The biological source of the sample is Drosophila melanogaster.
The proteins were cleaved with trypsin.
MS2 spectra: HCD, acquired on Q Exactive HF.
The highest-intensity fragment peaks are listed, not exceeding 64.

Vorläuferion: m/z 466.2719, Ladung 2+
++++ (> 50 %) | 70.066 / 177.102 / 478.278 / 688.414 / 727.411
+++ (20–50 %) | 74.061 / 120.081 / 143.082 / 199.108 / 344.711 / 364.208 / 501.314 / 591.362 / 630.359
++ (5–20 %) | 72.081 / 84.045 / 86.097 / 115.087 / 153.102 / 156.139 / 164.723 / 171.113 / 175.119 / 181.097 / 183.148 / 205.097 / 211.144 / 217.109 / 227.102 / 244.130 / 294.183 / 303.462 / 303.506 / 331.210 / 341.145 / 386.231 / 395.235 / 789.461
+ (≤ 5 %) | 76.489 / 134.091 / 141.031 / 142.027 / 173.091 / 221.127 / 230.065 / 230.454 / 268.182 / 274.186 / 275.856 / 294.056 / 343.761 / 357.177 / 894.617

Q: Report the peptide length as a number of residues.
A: 9 residues.

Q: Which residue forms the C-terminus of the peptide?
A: That is arginine (R).

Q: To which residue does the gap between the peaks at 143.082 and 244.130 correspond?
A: The gap equals 101.048 and corresponds to threonine (T), which has a residue mass of 101.048.

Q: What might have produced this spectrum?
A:
  AATPLFGVR, very strong, 99%

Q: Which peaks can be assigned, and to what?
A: 70.066 -> P immonium | 72.081 -> V immonium | 74.061 -> T immonium | 86.097 -> L/I immonium | 115.087 -> a2 | 120.081 -> F immonium | 143.082 -> b2 | 171.113 -> internal TP-CO | 173.091 -> internal AT | 175.119 -> y1 | 177.102 -> internal FG-CO | 181.097 -> internal TP-H2O | 183.148 -> internal PL-CO | 199.108 -> internal TP | 205.097 -> internal FG | 211.144 -> internal PL | 244.130 -> b3 | 274.186 -> y2 | 331.210 -> y3 | 344.711 -> y6++ | 386.231 -> y7-H2O++ | 395.235 -> y7++ | 478.278 -> y4 | 591.362 -> y5 | 688.414 -> y6 | 789.461 -> y7